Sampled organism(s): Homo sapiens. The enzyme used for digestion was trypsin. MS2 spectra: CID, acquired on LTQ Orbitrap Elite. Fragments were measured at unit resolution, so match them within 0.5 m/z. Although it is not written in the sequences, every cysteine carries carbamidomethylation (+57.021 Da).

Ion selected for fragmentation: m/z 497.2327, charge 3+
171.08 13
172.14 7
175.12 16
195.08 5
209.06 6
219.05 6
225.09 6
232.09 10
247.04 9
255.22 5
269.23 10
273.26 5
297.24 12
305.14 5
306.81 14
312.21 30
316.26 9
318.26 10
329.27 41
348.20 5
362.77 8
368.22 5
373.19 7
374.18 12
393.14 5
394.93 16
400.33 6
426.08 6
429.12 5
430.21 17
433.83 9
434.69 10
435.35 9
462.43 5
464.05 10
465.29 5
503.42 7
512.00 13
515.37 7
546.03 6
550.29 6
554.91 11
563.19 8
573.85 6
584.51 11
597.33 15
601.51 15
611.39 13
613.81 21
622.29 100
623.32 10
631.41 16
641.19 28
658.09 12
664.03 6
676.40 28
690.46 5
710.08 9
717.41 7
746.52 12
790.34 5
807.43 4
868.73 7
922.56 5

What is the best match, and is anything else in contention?
DMPASEDLQDLQK
Probability: 99%

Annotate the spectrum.
mz,ion
503.42,y_4
573.85,y_10++
622.29,y_11++
247.04,b_2
746.52,b_7
430.21,b_8++ or y_7++
631.41,y_5 or b_6